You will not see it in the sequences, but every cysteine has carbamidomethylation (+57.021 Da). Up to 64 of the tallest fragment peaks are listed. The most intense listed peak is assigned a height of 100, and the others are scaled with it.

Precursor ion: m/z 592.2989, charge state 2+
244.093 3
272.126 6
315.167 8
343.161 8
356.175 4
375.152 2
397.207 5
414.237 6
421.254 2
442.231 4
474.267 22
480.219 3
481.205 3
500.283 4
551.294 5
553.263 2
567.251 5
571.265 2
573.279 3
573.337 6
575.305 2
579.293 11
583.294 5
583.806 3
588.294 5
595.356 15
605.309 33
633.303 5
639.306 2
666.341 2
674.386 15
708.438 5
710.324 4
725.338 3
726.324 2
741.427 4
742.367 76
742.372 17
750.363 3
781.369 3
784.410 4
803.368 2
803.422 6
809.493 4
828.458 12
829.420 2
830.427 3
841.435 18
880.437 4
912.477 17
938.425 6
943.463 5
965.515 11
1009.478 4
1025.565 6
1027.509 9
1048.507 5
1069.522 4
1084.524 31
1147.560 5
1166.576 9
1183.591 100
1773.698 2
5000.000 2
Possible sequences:
#1 VGDAVHMAVER [firm]
Elemental formula: C49H82N16O16S
Theoretical neutral mass: 1182.5815 Da
Mass error: +1.4 ppm
Matched intensity: 65%
Bonds covered: 10 of 10
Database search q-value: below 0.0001
Peak labels: 244.093 -> internal GDA; 272.126 -> b_3; 315.167 -> a_4; 343.161 -> b_4; 414.237 -> a_5; 442.231 -> b_5; 474.267 -> y_4; 551.294 -> a_6; 579.293 -> b_6; 583.294 -> precursor-H2O++; 605.309 -> y_5; 710.324 -> b_7; 725.338 -> y_6-NH3; 742.367 -> y_6; 781.369 -> b_8; 841.435 -> y_7; 880.437 -> b_9; 912.477 -> y_8; 1009.478 -> b_10; 1027.509 -> y_9; 1084.524 -> y_10; 1183.591 -> precursor

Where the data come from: This sample is of Adineta vaga origin. Sample details: material: whole animal soluble protein extract. Proteins were subjected to digestion with trypsin. The experiment used timsTOF Pro as its mass spectrometer.